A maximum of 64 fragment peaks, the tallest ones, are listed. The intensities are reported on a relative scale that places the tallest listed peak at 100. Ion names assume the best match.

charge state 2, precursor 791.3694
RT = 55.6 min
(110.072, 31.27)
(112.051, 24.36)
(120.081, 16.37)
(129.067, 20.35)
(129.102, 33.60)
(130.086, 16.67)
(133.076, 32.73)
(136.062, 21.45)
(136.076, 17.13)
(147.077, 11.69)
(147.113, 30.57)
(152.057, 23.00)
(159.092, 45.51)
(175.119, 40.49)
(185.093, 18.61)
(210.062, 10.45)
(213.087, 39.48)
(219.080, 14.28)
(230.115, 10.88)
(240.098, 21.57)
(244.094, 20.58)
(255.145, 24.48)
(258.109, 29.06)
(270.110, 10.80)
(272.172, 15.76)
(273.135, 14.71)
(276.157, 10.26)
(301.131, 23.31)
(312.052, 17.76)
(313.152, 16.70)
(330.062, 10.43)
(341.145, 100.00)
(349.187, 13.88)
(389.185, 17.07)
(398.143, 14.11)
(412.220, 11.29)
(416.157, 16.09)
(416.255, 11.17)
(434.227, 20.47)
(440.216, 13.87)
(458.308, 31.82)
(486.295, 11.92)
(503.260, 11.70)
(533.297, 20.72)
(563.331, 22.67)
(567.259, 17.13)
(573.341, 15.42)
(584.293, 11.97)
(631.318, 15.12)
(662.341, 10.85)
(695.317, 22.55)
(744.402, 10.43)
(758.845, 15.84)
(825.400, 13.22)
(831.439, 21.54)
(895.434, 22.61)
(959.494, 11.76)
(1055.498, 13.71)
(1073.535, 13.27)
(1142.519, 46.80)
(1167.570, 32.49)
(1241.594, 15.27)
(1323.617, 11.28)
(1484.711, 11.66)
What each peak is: 129.102 (y1-H2O) | 130.086 (y1-NH3) | 136.076 (immonium Y) | 147.113 (y1) | 185.093 (a2) | 213.087 (b2) | 276.157 (y2) | 313.152 (a3) | 341.145 (b3) | 412.220 (a4) | 434.227 (y4) | 440.216 (b4) | 533.297 (y5) | 662.341 (y6) | 825.400 (y7) | 1055.498 (y9) | 1142.519 (y10) | 1241.594 (y11)
Best match: PDQVSTEYEVGTEK
Conf.: confident, 99%
Modified residues: none
Calculated mass: 1580.7206 Da
Error: +2.3 ppm
Explained intensity: 34%
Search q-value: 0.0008
Species: Caenorhabditis elegans
Order taken from the database: P1-D2, T6-E7, G11-T12

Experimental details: Species listed for the study: Caenorhabditis elegans and Homo sapiens. The digesting enzyme was trypsin. Fragmentation was carried out by HCD, with Q Exactive HF as the instrument.